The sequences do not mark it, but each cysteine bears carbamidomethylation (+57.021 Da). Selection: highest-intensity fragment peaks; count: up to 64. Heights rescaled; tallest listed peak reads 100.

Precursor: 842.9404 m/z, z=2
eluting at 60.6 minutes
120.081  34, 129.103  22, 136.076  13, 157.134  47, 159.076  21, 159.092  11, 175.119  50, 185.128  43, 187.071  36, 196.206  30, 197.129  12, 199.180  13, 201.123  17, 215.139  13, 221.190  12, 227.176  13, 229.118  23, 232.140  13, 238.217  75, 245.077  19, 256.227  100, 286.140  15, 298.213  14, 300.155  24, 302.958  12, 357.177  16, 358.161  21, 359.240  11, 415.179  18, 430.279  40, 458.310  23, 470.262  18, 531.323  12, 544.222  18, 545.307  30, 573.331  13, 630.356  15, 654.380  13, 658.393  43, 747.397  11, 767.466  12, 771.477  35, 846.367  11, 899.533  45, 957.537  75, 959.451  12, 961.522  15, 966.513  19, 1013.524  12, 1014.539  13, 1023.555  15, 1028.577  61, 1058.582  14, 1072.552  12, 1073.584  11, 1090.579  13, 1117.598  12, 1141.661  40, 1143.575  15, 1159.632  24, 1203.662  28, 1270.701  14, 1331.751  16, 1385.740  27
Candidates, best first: {"DALDELEQILDAALR": "99%"}
PTMs: none; Chemical formula: C72H121N19O27; Calculated mass: 1683.8679 Da; Mass error: -1.0 ppm; Cleavages seen: 12 of 14; Measured neutral mass: 1683.866 Da; Residues the ladder does not order: D1-A2, A13-L14
Peak identities: 159.076 a2 | 175.119 y1 | 187.071 b2 | 300.155 b3 | 358.161 internal LDE | 359.240 y3 | 415.179 b4 | 430.279 y4 | 470.262 internal QILD | 544.222 b5 | 545.307 y5 | 658.393 y6 | 771.477 y7 | 899.533 y8 | 1028.577 y9 | 1141.661 y10 | 1270.701 y11 | 1385.740 y12
Likely co-fragmented peptide: FGDPETQAILALLTTPLTDVLSGR, 3+, precursor 843.46. Ions: 232.140 y2 | 531.323 y5 | 747.397 y7 | 846.367 b8 | 957.537 y9 | 959.451 b9 | 1058.582 y10 | 1143.575 b11 | 1159.632 y11

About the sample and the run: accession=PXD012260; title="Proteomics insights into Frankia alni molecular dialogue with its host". Sample: Frankia alni ACN14a. Sample details: strain: ACN14a. The sample was digested using trypsin. Spectra from Q Exactive.